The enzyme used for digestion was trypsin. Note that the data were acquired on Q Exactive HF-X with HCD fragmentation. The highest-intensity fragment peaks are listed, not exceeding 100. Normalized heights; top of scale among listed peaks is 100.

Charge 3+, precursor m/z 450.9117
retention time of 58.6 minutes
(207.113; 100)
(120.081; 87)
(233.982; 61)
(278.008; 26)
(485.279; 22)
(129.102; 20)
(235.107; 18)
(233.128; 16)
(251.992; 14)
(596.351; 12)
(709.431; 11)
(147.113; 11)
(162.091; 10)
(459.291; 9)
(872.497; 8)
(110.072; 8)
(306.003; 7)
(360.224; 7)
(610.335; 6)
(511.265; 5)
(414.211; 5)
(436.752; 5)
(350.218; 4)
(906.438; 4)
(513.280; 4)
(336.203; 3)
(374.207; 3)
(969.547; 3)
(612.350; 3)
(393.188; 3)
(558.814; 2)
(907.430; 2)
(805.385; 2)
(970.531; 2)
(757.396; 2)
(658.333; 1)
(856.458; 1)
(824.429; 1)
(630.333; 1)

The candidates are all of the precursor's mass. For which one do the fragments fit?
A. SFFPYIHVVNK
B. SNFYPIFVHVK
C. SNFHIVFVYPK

Final answer: A, SFFPYIHVVNK. How many b and y ions does each candidate match? 11 for A, 1 for B and 1 for C.

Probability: 0.99
Ion assignments: y1 at 147.11; y3 at 360.22; y4 at 459.29; y5 at 596.35; y6 at 709.43; y7 at 872.50; y7^2 at 436.75; y8 at 969.55; y8^2 at 485.28; y9^2 at 558.81; b2 at 235.11; y1-H2O at 129.10; a2 at 207.11; int(HVV) at 336.20; int(IHV) at 350.22; int(PYI) at 374.21; int(YIH) at 414.21; int(PYIH) at 511.27; int(YIHV) at 513.28; int(PYIHV) at 610.34; H immonium at 110.07; F immonium at 120.08